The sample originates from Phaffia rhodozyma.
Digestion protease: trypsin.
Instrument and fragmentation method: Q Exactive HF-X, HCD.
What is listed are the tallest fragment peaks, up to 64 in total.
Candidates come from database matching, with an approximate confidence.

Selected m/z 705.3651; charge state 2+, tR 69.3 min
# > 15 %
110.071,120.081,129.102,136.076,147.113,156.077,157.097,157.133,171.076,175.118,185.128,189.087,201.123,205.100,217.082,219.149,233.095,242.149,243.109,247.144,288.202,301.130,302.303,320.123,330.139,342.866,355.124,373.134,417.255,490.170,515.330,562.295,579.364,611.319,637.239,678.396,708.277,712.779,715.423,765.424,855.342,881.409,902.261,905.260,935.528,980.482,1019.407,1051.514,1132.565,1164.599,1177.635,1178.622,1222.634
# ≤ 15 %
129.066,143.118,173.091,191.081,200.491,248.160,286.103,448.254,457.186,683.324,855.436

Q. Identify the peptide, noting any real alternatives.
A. TMGGGAGLSYGAVIR (very strong)

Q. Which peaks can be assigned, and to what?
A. Imm-Y (136.076) | y7 (765.424) | y13 (1177.635) | a2 (205.100) | y9 (935.528) | internal GGGA (243.109) | y1 (175.118) | y5 (515.330) | y2 (288.202) | b2 (233.095) | internal AGL (242.149) | y6 (678.396) | b6-H2O (457.186)

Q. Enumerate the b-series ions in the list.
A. b2.